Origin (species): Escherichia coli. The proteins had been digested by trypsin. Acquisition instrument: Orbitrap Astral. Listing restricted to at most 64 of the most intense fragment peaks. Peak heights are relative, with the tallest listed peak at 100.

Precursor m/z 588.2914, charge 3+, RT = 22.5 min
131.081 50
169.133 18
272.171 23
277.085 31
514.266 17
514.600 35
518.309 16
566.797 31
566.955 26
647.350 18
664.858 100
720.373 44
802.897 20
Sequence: SAM(ox)EPVWNGKEFVPR
How sure: strong, 90%
Mods: oxidation on M3
Chemical formula: C79H119N21O23S
Theoretical neutral mass: 1761.8508 Da
Mass error: +0.9 ppm
Matched intensity: 84%
Bonds covered: 6 of 14
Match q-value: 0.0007
From protein: Dihydrolipoyllysine-residue acetyltransferase component of pyruvate dehydrogenase complex (aceF, P06959)
Residues the ladder does not order: S1-A2, M3-E4, P5-V6, W7-K10, F12-V13, P14-R15
Explained peaks:
a2 131.081
y2 272.171
internal M(ox)E 277.085
y4 518.309
y9(2+) 566.797
prec-CH4SO(3+) 566.955
y5 647.350
y11(2+) 664.858
y12-H2O(2+) 720.373
y13(2+) 802.897